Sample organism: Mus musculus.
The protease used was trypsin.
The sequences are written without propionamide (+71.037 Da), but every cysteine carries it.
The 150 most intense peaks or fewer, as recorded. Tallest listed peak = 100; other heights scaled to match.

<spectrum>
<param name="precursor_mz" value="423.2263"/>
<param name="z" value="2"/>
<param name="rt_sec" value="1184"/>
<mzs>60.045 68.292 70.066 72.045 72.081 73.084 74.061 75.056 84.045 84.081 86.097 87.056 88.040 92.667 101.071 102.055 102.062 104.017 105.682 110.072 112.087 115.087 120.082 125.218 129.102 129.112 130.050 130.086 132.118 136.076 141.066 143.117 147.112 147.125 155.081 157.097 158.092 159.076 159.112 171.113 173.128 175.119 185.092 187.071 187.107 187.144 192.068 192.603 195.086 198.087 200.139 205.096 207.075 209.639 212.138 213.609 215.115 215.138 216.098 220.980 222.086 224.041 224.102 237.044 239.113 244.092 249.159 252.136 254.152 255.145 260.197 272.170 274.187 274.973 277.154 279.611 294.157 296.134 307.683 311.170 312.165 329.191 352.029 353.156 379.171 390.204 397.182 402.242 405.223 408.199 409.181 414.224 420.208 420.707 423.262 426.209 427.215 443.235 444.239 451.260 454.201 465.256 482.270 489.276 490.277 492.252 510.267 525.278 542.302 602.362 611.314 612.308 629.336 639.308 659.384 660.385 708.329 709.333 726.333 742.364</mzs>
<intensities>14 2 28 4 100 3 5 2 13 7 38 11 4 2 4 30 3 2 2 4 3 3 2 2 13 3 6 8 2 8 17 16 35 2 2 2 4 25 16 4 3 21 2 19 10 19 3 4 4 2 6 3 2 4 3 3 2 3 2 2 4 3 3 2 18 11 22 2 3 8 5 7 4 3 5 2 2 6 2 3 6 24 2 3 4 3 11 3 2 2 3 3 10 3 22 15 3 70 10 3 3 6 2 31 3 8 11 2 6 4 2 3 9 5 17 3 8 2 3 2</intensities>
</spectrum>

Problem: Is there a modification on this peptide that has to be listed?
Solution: Negative.

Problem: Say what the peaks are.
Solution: 60.05: imm. S; 72.08: imm. V; 73.08: imm. V isotope; 84.05: imm. E-H2O; 86.10: imm. L/I; 101.07: imm. Q; 102.06: imm. E; 112.09: imm. R-NH3; 129.11: imm. R; 158.09: y1-NH3; 159.08: a2; 175.12: y1; 187.07: b2; 216.10: a3; 244.09: b3; 274.19: y2; 402.24: y3; 414.22: precursor-H2O²⁺; 489.28: y4; 490.28: y4 isotope; 602.36: y5; 659.38: y6; 660.39: y6 isotope

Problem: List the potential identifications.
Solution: GEGISQVR - almost certain, 99%
Probable co-eluting peptide: THGTLESVNGPR/3 at m/z 423.22, with 239.11: b2; 272.17: y2; 296.13: b3; 329.19: y3; 397.18: b4; 443.24: y4; 510.27: b5; 542.30: y5; 629.34: y6; 639.31: b6